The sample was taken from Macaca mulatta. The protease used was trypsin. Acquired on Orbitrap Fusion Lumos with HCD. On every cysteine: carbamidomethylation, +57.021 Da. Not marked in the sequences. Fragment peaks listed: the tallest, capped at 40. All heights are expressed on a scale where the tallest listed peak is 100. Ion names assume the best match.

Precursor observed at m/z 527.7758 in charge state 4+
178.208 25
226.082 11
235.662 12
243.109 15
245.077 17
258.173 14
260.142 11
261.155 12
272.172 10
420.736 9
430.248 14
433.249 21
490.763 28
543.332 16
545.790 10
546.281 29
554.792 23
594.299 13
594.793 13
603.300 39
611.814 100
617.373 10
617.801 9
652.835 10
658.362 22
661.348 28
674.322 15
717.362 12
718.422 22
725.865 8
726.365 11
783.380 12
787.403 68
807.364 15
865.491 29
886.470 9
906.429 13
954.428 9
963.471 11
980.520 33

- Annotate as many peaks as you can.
  y2 +NK 261.155; y5 +SRI 617.373; y6 +T 718.422; y7 +F 865.491; y7^2 433.249; y8 +D 980.520; y8^2 490.763; y9^2 +Q 554.792; y10^2 +N 611.814; y11^2 +V 661.348; y12^2 +E 725.865; y13^2 +D 783.380; b2 +MK 260.142; b4 +GL 430.248; b5 +I 543.332; b5^2 272.172; b6 +D 658.362; b7 +E 787.403; b8 +V 886.470; y9-H2O^2 545.790; y9-NH3^2 546.281; y10-NH3^2 603.300; y11-NH3^2 652.835; y12-NH3^2 717.362; int NQ 243.109; int DE 245.077; y12^2 iso1 726.365

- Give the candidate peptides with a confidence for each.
  - MKGLIDEVNQDFTSRINK 0.99